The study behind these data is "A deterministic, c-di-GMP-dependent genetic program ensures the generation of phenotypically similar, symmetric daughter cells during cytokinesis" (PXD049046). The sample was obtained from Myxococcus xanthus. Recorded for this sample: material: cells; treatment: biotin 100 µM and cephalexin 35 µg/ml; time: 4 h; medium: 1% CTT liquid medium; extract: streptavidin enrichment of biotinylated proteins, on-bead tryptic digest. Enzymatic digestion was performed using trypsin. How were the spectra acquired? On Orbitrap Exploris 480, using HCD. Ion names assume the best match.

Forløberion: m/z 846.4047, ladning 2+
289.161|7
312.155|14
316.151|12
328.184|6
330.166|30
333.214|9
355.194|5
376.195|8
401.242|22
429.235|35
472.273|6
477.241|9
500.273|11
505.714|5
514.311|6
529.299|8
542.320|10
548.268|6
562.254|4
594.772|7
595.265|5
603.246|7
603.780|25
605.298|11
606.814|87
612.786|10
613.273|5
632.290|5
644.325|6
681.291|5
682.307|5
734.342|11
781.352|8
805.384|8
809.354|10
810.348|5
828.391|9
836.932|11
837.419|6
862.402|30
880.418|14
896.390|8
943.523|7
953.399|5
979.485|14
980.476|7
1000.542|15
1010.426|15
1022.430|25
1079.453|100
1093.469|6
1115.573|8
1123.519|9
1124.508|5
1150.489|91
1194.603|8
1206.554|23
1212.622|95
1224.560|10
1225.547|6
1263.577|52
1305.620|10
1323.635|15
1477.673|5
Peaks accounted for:
289.161 y3
376.195 y4
477.241 y5
605.298 y6
734.342 y7
805.384 y8
862.402 y9
1022.430 y10
1079.453 y11
1150.489 y12
1263.577 y13
632.290 y13^2
1477.673 y15
330.166 b3
429.235 b4
542.320 b5
781.352 y16-NH3^2
312.155 b3-H2O
401.242 a4
316.151 int. TDV
328.184 int. DVL
Candidate: LTDVLAGC[Carbamidomethyl]GAEQTSGGR (confidence 99%)
Mass error: +0.2 ppm
Residues whose order the peaks leave open: L1-T2, G15-R17